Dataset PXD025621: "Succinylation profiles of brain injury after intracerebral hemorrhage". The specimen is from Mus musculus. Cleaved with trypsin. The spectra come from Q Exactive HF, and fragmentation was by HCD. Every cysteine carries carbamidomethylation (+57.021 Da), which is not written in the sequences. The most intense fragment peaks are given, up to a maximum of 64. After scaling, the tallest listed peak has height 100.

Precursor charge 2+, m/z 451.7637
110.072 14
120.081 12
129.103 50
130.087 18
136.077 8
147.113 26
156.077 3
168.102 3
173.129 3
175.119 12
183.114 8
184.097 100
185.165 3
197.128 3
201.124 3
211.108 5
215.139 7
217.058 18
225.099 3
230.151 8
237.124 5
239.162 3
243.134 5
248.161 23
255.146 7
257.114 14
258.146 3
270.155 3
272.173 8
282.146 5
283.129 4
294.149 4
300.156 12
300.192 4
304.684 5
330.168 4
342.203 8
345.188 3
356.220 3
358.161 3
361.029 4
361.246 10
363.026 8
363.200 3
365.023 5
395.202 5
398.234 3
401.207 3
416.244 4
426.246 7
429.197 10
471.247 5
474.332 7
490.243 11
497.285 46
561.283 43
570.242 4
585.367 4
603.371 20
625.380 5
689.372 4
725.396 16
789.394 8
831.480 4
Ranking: {"AK(succ)EILTK": "98%"}
PTMs: succinylation on K2 | Molecular formula: C40H71N9O14 | Monoisotopic mass: 901.5120 Da | Share of listed intensity explained: 32% | Measured neutral mass: 901.513 Da | Order not shown by the fragments: none
Fragment annotation: {"129.103": "y1-18", "130.087": "y1-17", "147.113": "y1", "230.151": "y2-18", "248.161": "y2", "282.146": "b2-18", "283.129": "b2-17", "300.156": "b2", "356.220": "internal EIL", "361.246": "y3", "401.207": "a3", "416.244": "y6^2", "429.197": "b3", "471.247": "internal K(succ)EI", "474.332": "y4", "585.367": "y5-18", "603.371": "y5", "831.480": "y6"}